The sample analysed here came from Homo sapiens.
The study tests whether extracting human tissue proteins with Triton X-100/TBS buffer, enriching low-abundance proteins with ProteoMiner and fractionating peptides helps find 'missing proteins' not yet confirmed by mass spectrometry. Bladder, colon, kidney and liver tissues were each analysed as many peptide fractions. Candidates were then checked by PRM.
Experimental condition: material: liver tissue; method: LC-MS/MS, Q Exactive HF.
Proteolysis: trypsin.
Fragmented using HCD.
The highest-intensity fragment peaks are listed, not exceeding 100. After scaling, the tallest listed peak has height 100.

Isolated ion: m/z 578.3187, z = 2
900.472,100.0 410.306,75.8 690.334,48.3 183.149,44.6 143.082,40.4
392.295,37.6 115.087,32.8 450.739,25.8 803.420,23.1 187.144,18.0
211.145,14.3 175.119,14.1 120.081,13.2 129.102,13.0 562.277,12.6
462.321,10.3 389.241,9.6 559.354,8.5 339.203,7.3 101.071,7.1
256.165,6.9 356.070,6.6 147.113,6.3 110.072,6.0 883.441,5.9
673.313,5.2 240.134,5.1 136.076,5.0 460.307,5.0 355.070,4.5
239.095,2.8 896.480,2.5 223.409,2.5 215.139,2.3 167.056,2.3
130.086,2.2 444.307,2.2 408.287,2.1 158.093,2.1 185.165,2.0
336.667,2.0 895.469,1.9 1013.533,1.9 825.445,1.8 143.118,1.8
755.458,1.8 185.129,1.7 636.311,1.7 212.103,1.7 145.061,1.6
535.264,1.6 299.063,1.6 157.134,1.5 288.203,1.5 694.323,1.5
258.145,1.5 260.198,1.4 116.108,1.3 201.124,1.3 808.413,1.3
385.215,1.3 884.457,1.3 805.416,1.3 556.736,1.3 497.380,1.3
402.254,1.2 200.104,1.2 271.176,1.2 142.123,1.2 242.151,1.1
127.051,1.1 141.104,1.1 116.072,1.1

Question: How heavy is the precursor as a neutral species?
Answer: From (m/z − 1.00728) × 2 we get 1154.623 Da.

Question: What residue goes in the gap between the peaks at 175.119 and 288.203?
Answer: The gap is 113.084, which matches leucine or isoleucine (L/I), residue mass 113.084.

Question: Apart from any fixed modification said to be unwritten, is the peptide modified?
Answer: Yep: carbamylation on the N-terminus and carbamidomethylation on C6.

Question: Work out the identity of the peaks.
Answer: y1 +R = 175.12, y2 +I = 288.20, y4 +C[+57.0215]N = 562.28, y5 +Q = 690.33, y6 +I = 803.42, y7 +P = 900.47, y7^2 = 450.74, b1 +[+43.0058]-V = 143.08, b2 +I = 256.17, y1-17 = 158.09, y2-17 = 271.18, y3-17 = 385.22, y5-17 = 673.31, y7-17 = 883.44, a1 = 115.09, int(IP-28) = 183.15, int(IP) = 211.15, int(IQ) = 242.15, int(PIQ) = 339.20, imm Q = 101.07

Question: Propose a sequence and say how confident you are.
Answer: [+43.0058]-VIPIQC[+57.0215]NIR
Certainty: very strong, 99%
Could also be: none